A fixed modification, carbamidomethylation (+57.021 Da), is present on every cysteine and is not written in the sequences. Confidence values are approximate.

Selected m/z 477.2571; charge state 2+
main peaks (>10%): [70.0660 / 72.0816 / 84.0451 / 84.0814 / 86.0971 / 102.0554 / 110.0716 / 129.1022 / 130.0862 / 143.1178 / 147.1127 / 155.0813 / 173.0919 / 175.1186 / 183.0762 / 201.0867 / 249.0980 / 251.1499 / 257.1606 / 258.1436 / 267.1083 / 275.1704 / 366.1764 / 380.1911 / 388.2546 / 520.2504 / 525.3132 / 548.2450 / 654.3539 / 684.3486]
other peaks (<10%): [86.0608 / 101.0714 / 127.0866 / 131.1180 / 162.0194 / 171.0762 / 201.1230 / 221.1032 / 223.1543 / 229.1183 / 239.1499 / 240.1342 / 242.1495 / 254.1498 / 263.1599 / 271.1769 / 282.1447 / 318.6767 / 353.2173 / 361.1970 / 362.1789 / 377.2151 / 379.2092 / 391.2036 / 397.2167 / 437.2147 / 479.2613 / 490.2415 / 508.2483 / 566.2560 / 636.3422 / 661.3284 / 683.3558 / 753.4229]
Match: EAVEHLQK
Confidence: almost certain
Elemental formula: C41H68N12O14
Precursor mass error: +1.9 ppm
Matched intensity: 81%
Protein: Apolipoprotein A-IV (APOA4, P06727)
Location: 44-51
Measured neutral mass: 952.500 Da
Marked peaks:
Imm-V 72.0816
Imm-E-H2O 84.0451
Imm-K-NH3 84.0814
Imm-L/I 86.0971
Imm-Q 101.0714
a1 102.0554
Imm-H 110.0716
y1-H2O 129.1022
y1-NH3 130.0862
y1 147.1127
a2 173.0919
b2-H2O 183.0762
b2 201.0867
internal VE-CO 201.1230
internal HL-CO 223.1543
internal VE 229.1183
internal LQ 242.1495
internal EH-H2O 249.0980
internal HL 251.1499
y2-H2O 257.1606
y2-NH3 258.1436
y4 2+ 263.1599
internal EH 267.1083
y2 275.1704
b3-H2O 282.1447
y5-H2O 2+ 318.6767
internal EHL-H2O 362.1789
internal VEH 366.1764
y6 2+ 377.2151
internal HLQ 379.2092
internal EHL 380.1911
y3 388.2546
internal AVEH 437.2147
internal VEHL 479.2613
internal EHLQ 508.2483
y4 525.3132
b5-H2O 548.2450
b5 566.2560
y5-H2O 636.3422
y5 654.3539
b6-H2O 661.3284
y6 753.4229

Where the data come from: Organism: Homo sapiens. The sample: material: skin, inner arm (sun-protected); extract: cellular fraction (NaCl/CHAPS). For digestion, trypsin was used. Mass spectrometer used: LTQ Orbitrap Velos.